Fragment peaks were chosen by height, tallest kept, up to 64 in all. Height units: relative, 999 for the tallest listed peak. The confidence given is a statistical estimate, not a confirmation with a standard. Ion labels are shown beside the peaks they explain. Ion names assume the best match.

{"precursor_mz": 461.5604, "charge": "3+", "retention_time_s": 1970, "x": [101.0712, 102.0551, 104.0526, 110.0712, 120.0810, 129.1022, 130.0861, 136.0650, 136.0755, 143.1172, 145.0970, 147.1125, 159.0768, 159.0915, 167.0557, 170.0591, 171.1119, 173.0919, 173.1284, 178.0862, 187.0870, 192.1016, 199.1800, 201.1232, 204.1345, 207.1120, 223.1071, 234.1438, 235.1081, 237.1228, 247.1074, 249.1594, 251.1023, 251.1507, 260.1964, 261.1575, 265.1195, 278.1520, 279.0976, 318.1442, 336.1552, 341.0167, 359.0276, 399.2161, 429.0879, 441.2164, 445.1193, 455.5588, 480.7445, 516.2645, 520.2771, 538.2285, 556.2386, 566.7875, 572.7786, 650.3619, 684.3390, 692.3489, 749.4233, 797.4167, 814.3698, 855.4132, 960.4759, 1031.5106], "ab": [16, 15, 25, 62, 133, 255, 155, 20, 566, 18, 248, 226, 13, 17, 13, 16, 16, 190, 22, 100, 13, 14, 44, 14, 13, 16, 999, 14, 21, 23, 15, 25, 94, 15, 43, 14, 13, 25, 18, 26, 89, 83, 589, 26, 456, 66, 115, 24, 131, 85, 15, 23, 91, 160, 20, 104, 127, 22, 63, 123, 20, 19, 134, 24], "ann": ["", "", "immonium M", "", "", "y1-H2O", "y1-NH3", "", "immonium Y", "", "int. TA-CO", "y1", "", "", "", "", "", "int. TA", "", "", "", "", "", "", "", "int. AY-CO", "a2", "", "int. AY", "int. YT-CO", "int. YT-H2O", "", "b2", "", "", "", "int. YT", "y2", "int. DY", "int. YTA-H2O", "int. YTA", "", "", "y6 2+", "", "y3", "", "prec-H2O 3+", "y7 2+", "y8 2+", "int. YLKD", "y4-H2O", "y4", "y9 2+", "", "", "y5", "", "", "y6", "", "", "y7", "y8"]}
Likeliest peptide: SYTAYLKDYMK
Match probability: 99%
Elemental formula: C64H95N13O19S
Theoretical neutral mass: 1381.6588 Da
Explained intensity: 65%
Protein match: Translationally-controlled tumor protein homolog (NEZAVI_LOCUS6380, A0A9P0ME22)
Protein's organism: Nezara viridula

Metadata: Taxon: Nezara viridula. Enzymatic digestion was performed using trypsin. Acquisition instrument: Q Exactive Plus.